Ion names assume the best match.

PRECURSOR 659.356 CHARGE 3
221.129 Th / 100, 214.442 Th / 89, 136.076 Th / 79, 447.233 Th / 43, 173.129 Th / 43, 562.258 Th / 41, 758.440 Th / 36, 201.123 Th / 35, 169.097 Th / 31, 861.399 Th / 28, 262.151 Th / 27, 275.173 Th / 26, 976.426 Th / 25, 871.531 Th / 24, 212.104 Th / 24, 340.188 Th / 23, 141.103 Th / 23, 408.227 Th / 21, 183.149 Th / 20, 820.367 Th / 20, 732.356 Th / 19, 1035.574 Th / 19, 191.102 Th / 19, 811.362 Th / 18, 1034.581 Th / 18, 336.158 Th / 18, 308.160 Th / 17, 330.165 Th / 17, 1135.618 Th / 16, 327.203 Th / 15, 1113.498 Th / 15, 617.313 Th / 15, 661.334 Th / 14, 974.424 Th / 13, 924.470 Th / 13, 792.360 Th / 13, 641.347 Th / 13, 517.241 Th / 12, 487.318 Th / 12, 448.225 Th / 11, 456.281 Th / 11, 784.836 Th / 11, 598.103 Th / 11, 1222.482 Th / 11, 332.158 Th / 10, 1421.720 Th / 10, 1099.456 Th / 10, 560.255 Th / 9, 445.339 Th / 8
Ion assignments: 275.173 (y3 +GAK), 487.318 (y5 +LV), 758.440 (y8 +VGD), 871.531 (y9 +L), 1034.581 (y10 +Y), 1135.618 (y11 +T), 517.241 (b5), 201.123 (y2-17), 641.347 (y7-18), 924.470 (b9-18), 136.076 (immonium Y)
Candidates, best first:
#1 MNSIAPNLTYLVGDLVGAK	0.90
Modified residues: none
Backbone bonds with an ion: 7 of 18
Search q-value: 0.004
Protein match: Nucleolar protein 5, putative (PF3D7_1008800, Q8IJV7)
Protein positions: 282-300
Protein's organism: Plasmodium falciparum
Observed mass: 1975.046 Da

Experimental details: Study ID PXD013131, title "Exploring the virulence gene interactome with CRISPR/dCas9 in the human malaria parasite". The sample was obtained from Plasmodium falciparum 3D7. The sample: strain: 3D7. Protease for the digest: trypsin. Data were collected with HCD fragmentation on Q Exactive HF-X.